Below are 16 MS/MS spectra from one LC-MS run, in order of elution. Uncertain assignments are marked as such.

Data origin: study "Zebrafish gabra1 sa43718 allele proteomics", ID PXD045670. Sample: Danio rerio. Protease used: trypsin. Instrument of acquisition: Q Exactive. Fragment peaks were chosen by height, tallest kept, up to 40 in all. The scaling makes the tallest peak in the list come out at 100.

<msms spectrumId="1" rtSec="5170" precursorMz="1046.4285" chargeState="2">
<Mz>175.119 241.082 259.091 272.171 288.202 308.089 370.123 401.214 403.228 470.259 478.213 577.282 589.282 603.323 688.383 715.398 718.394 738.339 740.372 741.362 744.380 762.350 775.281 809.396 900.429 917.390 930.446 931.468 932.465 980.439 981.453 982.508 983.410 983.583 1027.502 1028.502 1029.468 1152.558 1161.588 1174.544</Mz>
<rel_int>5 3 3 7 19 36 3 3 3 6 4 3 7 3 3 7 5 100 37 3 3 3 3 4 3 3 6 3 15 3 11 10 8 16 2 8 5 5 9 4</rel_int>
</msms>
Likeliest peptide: EEEEEEEEEGEGPEGEKK [possible]
What each peak is: 241.082 [b2-H2O], 259.091 [b2], 370.123 [b3-H2O], 744.380 [y7], 917.390 [y16++], 930.446 [y9]

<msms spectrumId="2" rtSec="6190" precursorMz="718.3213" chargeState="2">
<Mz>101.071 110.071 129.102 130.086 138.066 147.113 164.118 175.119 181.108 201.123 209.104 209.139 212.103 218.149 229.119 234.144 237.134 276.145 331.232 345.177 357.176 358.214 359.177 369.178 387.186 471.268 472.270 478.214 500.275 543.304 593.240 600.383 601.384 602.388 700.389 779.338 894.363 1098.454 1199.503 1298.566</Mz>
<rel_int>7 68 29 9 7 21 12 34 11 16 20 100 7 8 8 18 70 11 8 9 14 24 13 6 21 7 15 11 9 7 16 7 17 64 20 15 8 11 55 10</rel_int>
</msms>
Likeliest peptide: HVTGFDSVDDESK [confident]
Theoretical neutral mass: 1434.6263 Da; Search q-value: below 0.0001
What each peak is: 110.071 [Imm-H], 129.102 [y1-H2O], 130.086 [y1-NH3], 147.113 [y1], 201.123 [internal VT], 209.139 [a2], 234.144 [y2], 237.134 [b2], 345.177 [y3-H2O], 478.214 [y4], 593.240 [y5], 779.338 [y7], 894.363 [y8], 1098.454 [y10], 1199.503 [y11], 1298.566 [y12]

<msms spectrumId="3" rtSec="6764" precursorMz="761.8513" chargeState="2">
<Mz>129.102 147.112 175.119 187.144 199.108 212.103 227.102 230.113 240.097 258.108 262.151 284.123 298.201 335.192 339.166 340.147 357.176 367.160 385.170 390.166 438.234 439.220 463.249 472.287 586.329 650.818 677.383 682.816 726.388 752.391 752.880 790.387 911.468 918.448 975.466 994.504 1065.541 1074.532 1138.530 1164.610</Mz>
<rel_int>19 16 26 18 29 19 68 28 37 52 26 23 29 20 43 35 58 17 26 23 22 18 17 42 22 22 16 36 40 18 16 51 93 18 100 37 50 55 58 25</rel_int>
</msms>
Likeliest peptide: TGPEYGQGM[Oxidation]NPISR [confident]
Theoretical neutral mass: 1521.6882 Da; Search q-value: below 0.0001; Taxon: Danio rerio
What each peak is: 175.119 [y1], 262.151 [y2], 284.123 [internal GPE], 367.160 [b4-H2O], 385.170 [b4], 390.166 [internal PEY], 472.287 [y4], 586.329 [y5], 650.818 [y12-CH4SO++], 682.816 [y12++], 726.388 [y7-CH4SO], 790.387 [y7], 911.468 [y9-CH4SO], 918.448 [y8], 975.466 [y9], 1074.532 [y10-CH4SO], 1138.530 [y10]
Probably mixed in: QEVVASTETLQTSK, charge 2, m/z 760.89; its peaks: 147.112 [y1], 258.108 [b2], 335.192 [y3], 357.176 [b3], 463.249 [y4], 677.383 [y6], 994.504 [y9], 1065.541 [y10], 1164.610 [y11]

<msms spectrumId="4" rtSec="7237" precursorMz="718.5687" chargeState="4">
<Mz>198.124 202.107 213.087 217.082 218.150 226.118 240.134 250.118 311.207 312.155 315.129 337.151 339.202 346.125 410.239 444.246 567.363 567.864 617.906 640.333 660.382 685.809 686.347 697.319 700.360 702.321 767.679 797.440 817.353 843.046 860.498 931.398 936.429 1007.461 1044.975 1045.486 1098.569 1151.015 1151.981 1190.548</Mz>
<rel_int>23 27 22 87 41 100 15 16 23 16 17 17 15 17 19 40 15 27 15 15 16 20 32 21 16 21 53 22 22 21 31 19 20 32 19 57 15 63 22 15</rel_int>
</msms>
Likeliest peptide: TDEPQPDVKEEAEEEEAKDEEPEAK [probable]
Theoretical neutral mass: 2870.2465 Da; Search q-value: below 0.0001; Taxon: Danio rerio
What each peak is: 217.082 [b2], 218.150 [y2], 312.155 [internal PDV], 346.125 [b3], 444.246 [y4], 767.679 [y20+++], 817.353 [y7], 931.398 [y16++], 1044.975 [y18++], 1151.015 [y20++]

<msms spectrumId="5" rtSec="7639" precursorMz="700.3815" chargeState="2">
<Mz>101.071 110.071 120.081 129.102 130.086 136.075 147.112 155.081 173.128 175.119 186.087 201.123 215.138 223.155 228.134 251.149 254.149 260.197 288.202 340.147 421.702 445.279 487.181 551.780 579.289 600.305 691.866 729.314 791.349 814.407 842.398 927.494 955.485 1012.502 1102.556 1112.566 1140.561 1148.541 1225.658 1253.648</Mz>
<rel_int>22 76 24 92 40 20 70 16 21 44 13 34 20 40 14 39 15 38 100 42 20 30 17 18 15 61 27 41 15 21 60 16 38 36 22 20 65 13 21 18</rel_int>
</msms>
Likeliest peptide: REEEANLLGQIK [confident]
Theoretical neutral mass: 1398.7467 Da; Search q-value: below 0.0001; Taxon: Danio rerio
What each peak is: 101.071 [Imm-Q], 129.102 [y1-H2O], 130.086 [y1-NH3], 147.112 [y1], 260.197 [y2], 421.702 [b7++], 445.279 [y4], 691.866 [prec-NH3++], 729.314 [b6], 814.407 [a7], 842.398 [b7], 955.485 [b8], 1012.502 [b9], 1112.566 [a10], 1140.561 [b10], 1225.658 [a11], 1253.648 [b11]

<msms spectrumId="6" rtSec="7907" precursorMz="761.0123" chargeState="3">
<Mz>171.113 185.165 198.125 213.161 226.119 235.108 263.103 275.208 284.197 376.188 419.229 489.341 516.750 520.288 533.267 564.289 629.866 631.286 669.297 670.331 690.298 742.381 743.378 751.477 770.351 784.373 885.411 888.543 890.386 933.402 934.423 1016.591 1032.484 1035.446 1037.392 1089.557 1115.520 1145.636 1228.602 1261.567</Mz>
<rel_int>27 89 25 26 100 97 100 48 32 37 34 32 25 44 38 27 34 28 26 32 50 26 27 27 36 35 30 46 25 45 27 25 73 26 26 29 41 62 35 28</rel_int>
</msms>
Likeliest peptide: VIPQFM[Oxidation]C[Carbamidomethyl]QGGDFTNHNGTGGK [probable]
Theoretical neutral mass: 2280.0052 Da; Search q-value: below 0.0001
What each peak is: 185.165 [a2], 213.161 [b2], 419.229 [y5], 516.750 [y10++], 533.267 [y6], 631.286 [y13++], 670.331 [y7], 690.298 [y19+++], 784.373 [y8], 885.411 [y9], 1032.484 [y10], 1261.567 [y13]
Probably mixed in: DFIEQHYVTLKK, charge 2, m/z 760.91; its peaks: 263.103 [b2], 275.208 [y2], 376.188 [b3], 489.341 [y4], 751.477 [y6], 770.351 [b6], 1016.591 [y8], 1145.636 [y9]

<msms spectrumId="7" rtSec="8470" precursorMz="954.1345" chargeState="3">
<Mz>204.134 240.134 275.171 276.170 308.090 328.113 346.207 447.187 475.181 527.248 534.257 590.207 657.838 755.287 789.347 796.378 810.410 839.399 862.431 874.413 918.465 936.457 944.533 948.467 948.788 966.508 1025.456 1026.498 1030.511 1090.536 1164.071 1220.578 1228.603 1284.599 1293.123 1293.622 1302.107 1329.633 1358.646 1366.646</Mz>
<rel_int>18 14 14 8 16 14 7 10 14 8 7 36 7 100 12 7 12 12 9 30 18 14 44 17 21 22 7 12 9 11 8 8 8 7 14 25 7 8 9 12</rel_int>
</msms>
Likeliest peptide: KFEEFQTDLAAHEERVNEVNQAAGK [probable]
Theoretical neutral mass: 2859.3787 Da; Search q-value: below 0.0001; Taxon: Danio rerio
What each peak is: 204.134 [y2], 275.171 [y3], 276.170 [b2], 346.207 [y4], 534.257 [b4], 657.838 [y12++], 918.465 [y17++], 948.467 [prec-NH3+++], 1025.456 [b8], 1026.498 [y19++], 1090.536 [y20++], 1164.071 [y21++], 1228.603 [y22++], 1284.599 [b22-H2O++], 1293.123 [y23++], 1293.622 [b22++], 1366.646 [y24++]

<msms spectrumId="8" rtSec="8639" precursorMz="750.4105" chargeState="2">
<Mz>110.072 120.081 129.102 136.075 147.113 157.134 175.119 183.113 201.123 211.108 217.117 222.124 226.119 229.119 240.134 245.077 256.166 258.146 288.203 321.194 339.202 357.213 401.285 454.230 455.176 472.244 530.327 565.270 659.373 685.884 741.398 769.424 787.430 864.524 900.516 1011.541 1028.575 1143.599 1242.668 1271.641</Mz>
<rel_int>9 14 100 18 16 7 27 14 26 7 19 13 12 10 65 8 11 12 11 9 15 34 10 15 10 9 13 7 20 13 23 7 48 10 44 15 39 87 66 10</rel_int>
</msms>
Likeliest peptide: EKVDQLQEELLR [confident]
Theoretical neutral mass: 1498.7991 Da; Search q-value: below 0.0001; Taxon: Danio rerio
What each peak is: 175.119 [y1], 240.134 [b2-H2O], 258.146 [b2], 288.203 [y2], 339.202 [b3-H2O], 357.213 [b3], 401.285 [y3], 454.230 [b4-H2O], 472.244 [b4], 530.327 [y4], 659.373 [y5], 685.884 [y11++], 741.398 [prec-H2O++], 769.424 [y6-H2O], 787.430 [y6], 900.516 [y7], 1011.541 [y8-NH3], 1028.575 [y8], 1143.599 [y9], 1242.668 [y10]

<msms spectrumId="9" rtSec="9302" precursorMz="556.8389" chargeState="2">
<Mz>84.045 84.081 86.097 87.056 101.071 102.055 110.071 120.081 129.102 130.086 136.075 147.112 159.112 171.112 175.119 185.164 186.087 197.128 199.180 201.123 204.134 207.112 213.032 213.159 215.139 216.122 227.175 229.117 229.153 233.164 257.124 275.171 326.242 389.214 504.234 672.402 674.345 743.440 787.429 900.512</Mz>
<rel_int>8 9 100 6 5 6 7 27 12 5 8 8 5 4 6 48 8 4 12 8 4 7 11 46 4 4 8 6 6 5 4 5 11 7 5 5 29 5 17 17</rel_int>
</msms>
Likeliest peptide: IVLLGLDNAGK [confident]
Theoretical neutral mass: 1111.6601 Da; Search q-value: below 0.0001; Taxon: Danio rerio
What each peak is: 84.081 [Imm-K-NH3], 86.097 [Imm-L/I], 87.056 [Imm-N], 129.102 [y1-H2O], 130.086 [y1-NH3], 147.112 [y1], 171.112 [internal LG], 185.164 [a2], 186.087 [internal NA], 199.180 [internal LL-CO], 201.123 [internal LD-CO], 204.134 [y2], 213.159 [b2], 227.175 [internal LL], 229.117 [internal LD], 275.171 [y3], 326.242 [b3], 389.214 [y4], 504.234 [y5], 674.345 [y7], 787.429 [y8], 900.512 [y9]

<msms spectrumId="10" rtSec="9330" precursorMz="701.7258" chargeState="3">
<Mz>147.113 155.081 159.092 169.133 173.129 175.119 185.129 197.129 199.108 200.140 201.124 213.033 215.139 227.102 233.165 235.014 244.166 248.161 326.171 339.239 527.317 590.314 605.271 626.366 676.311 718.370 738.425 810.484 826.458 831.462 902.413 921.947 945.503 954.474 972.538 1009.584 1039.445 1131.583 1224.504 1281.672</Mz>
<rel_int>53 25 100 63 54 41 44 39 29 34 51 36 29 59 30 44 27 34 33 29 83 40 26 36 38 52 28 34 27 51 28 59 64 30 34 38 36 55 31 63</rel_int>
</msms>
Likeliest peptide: LGPVISAQEAQAQAILQHTK [probable]
Theoretical neutral mass: 2102.1484 Da; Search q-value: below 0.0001; Taxon: Danio rerio
What each peak is: 147.113 [y1], 248.161 [y2], 626.366 [y5], 810.484 [y7], 1009.584 [y9]

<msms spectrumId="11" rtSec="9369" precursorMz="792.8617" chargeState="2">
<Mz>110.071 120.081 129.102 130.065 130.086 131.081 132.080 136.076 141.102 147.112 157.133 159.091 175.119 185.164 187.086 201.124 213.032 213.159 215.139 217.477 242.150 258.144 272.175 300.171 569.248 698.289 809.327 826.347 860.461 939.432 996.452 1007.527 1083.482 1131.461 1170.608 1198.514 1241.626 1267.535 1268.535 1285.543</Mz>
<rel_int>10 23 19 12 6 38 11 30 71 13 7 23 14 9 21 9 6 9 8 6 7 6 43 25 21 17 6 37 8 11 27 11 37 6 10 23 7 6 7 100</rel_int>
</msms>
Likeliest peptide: LWSDSGIQEC[Carbamidomethyl]FSR [confident]
Theoretical neutral mass: 1583.7038 Da; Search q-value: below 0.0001; Taxon: Danio rerio
What each peak is: 120.081 [Imm-F], 159.091 [Imm-W], 175.119 [y1], 242.150 [internal IQ], 258.144 [internal SGI], 272.175 [a2], 300.171 [b2], 569.248 [y4], 698.289 [y5], 809.327 [y6-NH3], 826.347 [y6], 939.432 [y7], 996.452 [y8], 1083.482 [y9], 1198.514 [y10], 1267.535 [y11-H2O], 1268.535 [y11-H2O iso1], 1285.543 [y11]

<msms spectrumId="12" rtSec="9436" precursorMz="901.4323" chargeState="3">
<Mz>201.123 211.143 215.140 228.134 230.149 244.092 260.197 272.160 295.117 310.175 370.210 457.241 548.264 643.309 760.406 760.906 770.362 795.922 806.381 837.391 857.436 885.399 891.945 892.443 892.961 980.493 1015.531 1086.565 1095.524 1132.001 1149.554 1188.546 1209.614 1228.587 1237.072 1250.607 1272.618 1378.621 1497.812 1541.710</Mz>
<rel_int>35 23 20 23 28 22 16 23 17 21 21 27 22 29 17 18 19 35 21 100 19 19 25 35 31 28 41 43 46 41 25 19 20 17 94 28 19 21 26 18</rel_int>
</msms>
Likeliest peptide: TKPIWTRNPDDISNEEYGEFYK [probable]
Theoretical neutral mass: 2701.2660 Da; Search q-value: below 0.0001; Taxon: Danio rerio
What each peak is: 230.149 [b2], 310.175 [y2], 457.241 [y3], 643.309 [y5], 806.381 [y6], 1132.001 [y18++], 1188.546 [y19++], 1209.614 [b10], 1237.072 [y20++], 1378.621 [y11]

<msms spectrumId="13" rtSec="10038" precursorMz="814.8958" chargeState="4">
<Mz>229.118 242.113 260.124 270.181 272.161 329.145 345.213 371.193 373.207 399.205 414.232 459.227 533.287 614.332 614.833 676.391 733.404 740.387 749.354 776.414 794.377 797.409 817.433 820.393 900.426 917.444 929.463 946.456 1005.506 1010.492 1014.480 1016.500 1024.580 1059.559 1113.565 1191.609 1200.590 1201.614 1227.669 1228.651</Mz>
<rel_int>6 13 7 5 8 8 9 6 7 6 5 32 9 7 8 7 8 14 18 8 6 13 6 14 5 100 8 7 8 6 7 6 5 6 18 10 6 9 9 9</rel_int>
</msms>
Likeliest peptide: AAADLTSYC[Carbamidomethyl]EAHAKEDPLLSPVPASENPFR [probable]
Theoretical neutral mass: 3255.5506 Da; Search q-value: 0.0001; Taxon: Danio rerio
What each peak is: 229.118 [internal DL], 329.145 [b4], 371.193 [internal AADL], 459.227 [y8++], 533.287 [y4], 749.354 [y6], 820.393 [y7], 900.426 [y8-NH3], 917.444 [y8], 1113.565 [y10], 1200.590 [y11]

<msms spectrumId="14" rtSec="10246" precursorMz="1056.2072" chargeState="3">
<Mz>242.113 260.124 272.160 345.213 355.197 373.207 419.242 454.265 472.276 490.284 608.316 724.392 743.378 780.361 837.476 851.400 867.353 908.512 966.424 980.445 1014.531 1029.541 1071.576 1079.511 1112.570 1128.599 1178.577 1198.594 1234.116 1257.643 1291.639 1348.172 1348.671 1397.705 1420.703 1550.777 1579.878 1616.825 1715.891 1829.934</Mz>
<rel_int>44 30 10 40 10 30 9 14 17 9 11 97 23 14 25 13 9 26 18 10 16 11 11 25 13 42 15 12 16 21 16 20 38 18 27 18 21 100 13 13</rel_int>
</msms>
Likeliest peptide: TTGIVLDAGDGVTHNVPVYEGYALPHAIMR [confident]
Theoretical neutral mass: 3165.5917 Da; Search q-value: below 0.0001
What each peak is: 242.113 [b3-H2O], 260.124 [b3], 272.160 [internal TGI], 345.213 [a4], 355.197 [b4-H2O], 373.207 [b4], 419.242 [y3], 454.265 [b5-H2O], 472.276 [b5], 490.284 [y4], 724.392 [y6], 837.476 [y7], 908.512 [y8], 1071.576 [y9], 1112.570 [y20++], 1128.599 [y10], 1198.594 [y22++], 1234.116 [y23++], 1257.643 [y11], 1348.172 [y25++], 1348.671 [y25++ iso1], 1397.705 [y26++], 1420.703 [y12], 1550.777 [b16], 1616.825 [y14], 1715.891 [y15], 1829.934 [y16]

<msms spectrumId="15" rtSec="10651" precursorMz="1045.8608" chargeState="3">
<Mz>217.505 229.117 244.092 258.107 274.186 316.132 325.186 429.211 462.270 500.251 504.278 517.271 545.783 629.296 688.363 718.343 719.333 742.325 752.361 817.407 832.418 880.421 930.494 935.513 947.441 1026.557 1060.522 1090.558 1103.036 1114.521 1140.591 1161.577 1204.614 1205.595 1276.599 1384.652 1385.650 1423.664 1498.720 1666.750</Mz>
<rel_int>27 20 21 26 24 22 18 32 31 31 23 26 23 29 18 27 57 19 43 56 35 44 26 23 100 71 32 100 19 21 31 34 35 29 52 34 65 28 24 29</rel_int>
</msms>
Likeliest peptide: GYKIPVLENLGATLDQFDTIDLSDNEVR [probable]
Theoretical neutral mass: 3134.5772 Da; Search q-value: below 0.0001; Taxon: Danio rerio
What each peak is: 274.186 [y2], 462.270 [b4], 517.271 [y4], 719.333 [y6], 832.418 [y7], 930.494 [b17++], 947.441 [y8], 1060.522 [y9], 1161.577 [y10], 1276.599 [y11], 1423.664 [y12], 1666.750 [y14]

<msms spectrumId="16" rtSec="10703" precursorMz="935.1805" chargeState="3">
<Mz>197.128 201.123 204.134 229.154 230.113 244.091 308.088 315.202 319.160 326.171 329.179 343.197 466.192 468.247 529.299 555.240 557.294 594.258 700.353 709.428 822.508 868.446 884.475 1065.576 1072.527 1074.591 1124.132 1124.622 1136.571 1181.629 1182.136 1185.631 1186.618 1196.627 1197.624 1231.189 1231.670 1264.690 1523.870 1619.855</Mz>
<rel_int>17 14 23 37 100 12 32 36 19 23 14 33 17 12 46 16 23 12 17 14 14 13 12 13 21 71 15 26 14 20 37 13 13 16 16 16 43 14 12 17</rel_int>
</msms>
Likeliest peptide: TGAIVDVPVGEELLGRVVDALGNPIDGK [probable]
Theoretical neutral mass: 2802.5127 Da; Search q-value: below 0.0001; Taxon: Danio rerio
What each peak is: 197.128 [internal VP], 204.134 [y2], 230.113 [b3], 315.202 [a4], 319.160 [y3], 326.171 [internal PID], 343.197 [b4], 529.299 [y5], 557.294 [b6], 700.353 [y7], 884.475 [y9], 1065.576 [y21-H2O++], 1074.591 [y21++], 1124.132 [y22++], 1181.629 [y23++], 1182.136 [y23++ iso1], 1197.624 [y12], 1231.189 [y24++], 1523.870 [y15]